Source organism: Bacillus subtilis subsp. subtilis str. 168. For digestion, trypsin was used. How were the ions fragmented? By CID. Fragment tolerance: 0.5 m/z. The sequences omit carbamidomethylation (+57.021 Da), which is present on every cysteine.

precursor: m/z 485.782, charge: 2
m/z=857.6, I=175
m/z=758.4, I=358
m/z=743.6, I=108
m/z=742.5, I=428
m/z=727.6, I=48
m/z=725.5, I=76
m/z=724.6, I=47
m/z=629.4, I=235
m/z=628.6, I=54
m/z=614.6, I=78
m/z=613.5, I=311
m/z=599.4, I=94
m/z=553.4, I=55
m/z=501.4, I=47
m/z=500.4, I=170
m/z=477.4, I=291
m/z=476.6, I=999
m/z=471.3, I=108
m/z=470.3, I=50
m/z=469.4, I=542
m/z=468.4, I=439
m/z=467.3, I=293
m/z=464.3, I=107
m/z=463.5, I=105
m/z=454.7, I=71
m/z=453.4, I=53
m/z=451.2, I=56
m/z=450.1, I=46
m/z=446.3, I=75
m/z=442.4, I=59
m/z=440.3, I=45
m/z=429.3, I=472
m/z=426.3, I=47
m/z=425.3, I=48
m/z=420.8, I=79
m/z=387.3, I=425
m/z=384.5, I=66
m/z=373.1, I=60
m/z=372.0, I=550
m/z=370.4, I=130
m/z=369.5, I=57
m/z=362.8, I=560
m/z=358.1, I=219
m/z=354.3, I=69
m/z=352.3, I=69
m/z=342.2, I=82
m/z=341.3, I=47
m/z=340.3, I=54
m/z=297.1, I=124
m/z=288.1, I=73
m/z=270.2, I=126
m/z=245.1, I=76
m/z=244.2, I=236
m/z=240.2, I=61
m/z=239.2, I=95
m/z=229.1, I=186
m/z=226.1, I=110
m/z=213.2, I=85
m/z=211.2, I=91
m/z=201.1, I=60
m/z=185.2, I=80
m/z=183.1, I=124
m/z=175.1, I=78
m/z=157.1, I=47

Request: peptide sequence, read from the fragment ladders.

The precursor at m/z 485.782, charge 2+, has a neutral mass of 969.549 Da.

The y ions, taken from the C-terminus, build up from water plus a proton (19.018):
y2 244.2: +225.2 = a gap (could be K/Q + P, in either order)
y4 500.4: +256.2 = tentatively K/Q + K/Q
y5 613.5: +113.1 = L/I
y6 742.5: +129.0 = E
y7 857.6: +115.1 = D
Going from the last y ion to the whole peptide (MH+): 113.0 = L/I

b-ion ladder, read starting at the N-terminus, from a single proton (1.007):
b2 229.1: +228.1 = a gap (could be D + L/I, or E + V, or M + P, or N + N, in either order)
b3 358.1: +129.0 = E
b4 471.3: +113.2 = L/I
b5 599.4: +128.1 = K/Q
b6 727.6: +128.2 = K/Q
Remaining mass between the last b ion and MH+ - H2O: 224.9 = a gap (could be K/Q + P, in either order)

Sequence with mass gaps: LDEL(K/Q)(K/Q){225.2}. L = Leu or Ile.

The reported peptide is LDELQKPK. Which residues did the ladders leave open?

225.2 Da is PK, whose residues add up to 225.148.
Calculated mass 969.549 Da; observed 969.549 Da.

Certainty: 0.99
Ions assigned:
211.2,b2-H2O
226.1,y2-H2O
229.1,b2
244.2,y2
340.3,b3-H2O
354.3,y3-H2O
358.1,b3
372.0,y6++
429.3,y7++
453.4,b4-H2O
471.3,b4
476.6,parent-H2O++
500.4,y4
501.4,y4 iso1
599.4,b5
613.5,y5
614.6,y5 iso1
725.5,y6-NH3
727.6,b6
742.5,y6
743.6,y6 iso1
857.6,y7